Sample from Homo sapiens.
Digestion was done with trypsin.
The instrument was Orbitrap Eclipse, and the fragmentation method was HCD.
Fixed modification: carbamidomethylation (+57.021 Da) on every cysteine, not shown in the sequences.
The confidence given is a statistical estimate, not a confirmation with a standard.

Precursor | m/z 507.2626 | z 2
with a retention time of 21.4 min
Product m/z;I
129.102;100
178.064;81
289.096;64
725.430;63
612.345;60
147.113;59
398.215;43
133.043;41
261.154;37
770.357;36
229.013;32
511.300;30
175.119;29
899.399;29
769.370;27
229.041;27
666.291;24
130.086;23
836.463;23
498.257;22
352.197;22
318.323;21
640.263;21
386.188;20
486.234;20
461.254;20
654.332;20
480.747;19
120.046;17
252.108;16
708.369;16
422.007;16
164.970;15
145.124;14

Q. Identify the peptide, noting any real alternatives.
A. CQITLHNK (confident)

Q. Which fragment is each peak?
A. 129.10 y1-H2O+ | 130.09 y1-NH3+ | 133.04 a1+ | 147.11 y1+ | 252.11 internal-HN | 261.15 y2+ | 289.10 b2+ | 352.20 internal-TLH | 398.22 y3+ | 498.26 precursor-H2O++ | 511.30 y4+ | 612.35 y5+ | 725.43 y6+ | 836.46 y7-NH3+

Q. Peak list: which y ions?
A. y1, y2, y3, y4, y5 and y6.

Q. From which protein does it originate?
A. Diacylglycerol kinase beta (DGKB, Q9Y6T7), residues 342 to 349.

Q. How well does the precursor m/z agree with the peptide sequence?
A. Calculation gives m/z 507.2635, hence an error of -1.7 ppm.